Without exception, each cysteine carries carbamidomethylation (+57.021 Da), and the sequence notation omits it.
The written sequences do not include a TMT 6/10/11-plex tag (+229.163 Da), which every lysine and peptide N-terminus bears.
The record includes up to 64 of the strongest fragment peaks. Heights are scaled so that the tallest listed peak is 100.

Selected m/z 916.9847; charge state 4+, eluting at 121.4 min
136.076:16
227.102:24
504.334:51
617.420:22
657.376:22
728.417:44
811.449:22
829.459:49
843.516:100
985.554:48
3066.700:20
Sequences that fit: {"VDGGVATVGISNFAQEALGDVVYCGLPEIGAK": "weak, 60%"}
Precursor neutral mass: 3663.910 Da
Matched peaks:
504.334 → y3
617.420 → y4
843.516 → y6
657.376 → b5
728.417 → b6
829.459 → b7
985.554 → b9
811.449 → b7-H2O
227.102 → PE internal
136.076 → immonium Y

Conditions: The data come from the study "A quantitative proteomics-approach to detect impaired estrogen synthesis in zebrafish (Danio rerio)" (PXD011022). The sample was prepared from Danio rerio. The sample: material: testis; time: 21 days exposure. The digesting enzyme was trypsin. Spectrometer: Q Exactive.